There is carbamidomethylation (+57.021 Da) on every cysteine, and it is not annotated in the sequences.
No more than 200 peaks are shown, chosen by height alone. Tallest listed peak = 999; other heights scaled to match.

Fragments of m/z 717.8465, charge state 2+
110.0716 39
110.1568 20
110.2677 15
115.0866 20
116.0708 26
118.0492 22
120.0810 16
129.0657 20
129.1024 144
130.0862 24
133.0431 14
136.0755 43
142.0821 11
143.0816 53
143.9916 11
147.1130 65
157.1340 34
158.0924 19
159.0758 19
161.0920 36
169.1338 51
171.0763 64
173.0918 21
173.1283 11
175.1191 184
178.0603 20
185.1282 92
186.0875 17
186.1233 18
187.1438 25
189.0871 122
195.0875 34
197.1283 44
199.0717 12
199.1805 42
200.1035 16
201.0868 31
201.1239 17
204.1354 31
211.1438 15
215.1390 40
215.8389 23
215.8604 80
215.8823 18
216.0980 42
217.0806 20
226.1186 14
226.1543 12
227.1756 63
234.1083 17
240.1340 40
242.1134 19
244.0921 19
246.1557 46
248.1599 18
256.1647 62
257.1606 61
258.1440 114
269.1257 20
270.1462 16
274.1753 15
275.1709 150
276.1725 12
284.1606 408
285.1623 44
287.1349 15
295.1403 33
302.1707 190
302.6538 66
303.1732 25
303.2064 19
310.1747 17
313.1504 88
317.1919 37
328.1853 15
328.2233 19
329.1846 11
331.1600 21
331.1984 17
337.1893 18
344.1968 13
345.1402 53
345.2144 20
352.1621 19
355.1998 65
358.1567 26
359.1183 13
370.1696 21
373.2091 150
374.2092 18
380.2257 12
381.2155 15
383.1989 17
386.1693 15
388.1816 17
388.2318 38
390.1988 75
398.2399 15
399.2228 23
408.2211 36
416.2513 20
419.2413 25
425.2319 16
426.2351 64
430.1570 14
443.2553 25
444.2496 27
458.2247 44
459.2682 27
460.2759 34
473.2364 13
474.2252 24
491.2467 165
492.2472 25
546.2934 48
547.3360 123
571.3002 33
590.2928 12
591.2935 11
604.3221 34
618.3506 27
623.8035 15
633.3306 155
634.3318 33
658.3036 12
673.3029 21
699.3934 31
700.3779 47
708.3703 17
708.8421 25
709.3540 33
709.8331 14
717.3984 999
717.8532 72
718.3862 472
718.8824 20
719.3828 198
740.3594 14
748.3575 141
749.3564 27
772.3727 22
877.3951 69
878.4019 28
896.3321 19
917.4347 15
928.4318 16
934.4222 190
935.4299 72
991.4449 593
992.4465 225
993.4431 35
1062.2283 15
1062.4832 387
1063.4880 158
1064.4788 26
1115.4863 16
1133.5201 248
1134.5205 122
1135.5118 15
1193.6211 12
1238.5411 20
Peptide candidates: {"STIAAGGEDSSAAAAR": "99%"}
Molecular formula: C56H95N19O25
Calculated monoisotopic mass: 1433.6746 Da
Precursor mass error: +2.6 ppm
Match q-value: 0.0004
Protein: RNA-binding protein 8A (LOC100846603, I1HFH3)
Protein's organism: Brachypodium distachyon
Observed mass: 1433.678 Da
Residues the ladder does not order: S1-T2
Peak assignments: 991.4449 (y11+), 284.1606 (b3-H2O+), 1062.4832 (y12+), 1133.5201 (y13+), 992.4465 (y11+ isotope), 934.4222 (y10+), 302.1707 (b3+), 175.1191 (y1+), 1063.4880 (y12+ isotope), 633.3306 (y7+), 373.2091 (b4+), 748.3575 (y8+), 189.0871 (b2+), 1134.5205 (y13+ isotope), 185.1282 (int IA), 935.4299 (y10+ isotope), 877.3951 (y9+), 355.1998 (b4-H2O+), 171.0763 (b2-H2O+), 426.2351 (b5-H2O+), 256.1647 (int IAA), 143.0816 (int AA), 546.2934 (y6+), 246.1557 (y2+), 197.1283 (int TI-H2O), 285.1623 (b3-H2O+ isotope), 215.1390 (int TI), 388.2318 (y4+), 317.1919 (y3+), 161.0920 (a2+), 993.4431 (y11+ 2nd isotope), 157.1340 (int IA-CO), 634.3318 (y7+ isotope), 878.4019 (y9+ isotope), 749.3564 (y8+ isotope), 444.2496 (b5+), 459.2682 (y5+), 708.8421 (prec-H2O++), 303.1732 (b3+ isotope), 187.1438 (int TI-CO), 129.0657 (int AG), 115.0866 (int AA-CO), 416.2513 (a5+), 345.2144 (a4+), 158.0924 (y1-NH3+), 244.0921 (int GGE), 159.0758 (int SA), 374.2092 (b4+ isotope), 186.0875 (int AGG), 200.1035 (int AAG), 623.8035 (y14++), 274.1753 (a3+), 359.1183 (int GGED)

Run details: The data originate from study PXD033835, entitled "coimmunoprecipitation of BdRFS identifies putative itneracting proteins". Species: Brachypodium distachyon. Sample details: material: leaf; health: healthy; extract: co-immunoprecipitation eluate, in-gel trypsin digest. Protease for the digest: trypsin. Instrument used: Q Exactive HF. Fragmentation used: HCD.